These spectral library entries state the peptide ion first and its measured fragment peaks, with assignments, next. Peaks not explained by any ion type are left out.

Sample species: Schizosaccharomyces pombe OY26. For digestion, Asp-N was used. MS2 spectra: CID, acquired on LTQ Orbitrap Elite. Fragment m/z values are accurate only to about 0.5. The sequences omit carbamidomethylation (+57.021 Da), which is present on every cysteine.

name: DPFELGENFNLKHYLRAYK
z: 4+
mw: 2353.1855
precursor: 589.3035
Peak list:
342.10:40 b3-H2O
360.19:78 b3
475.99:84 y7^2
489.13:120 b4
490.21:37 b4+i
523.27:195 y12^3
602.27:52 b5
622.95:1000 y15^3
650.31:60 y5
659.44:66 b6
665.82:294 y16^3
703.00:86 b12^2
747.40:105 y18^3
813.46:64 y6
How sure: 99%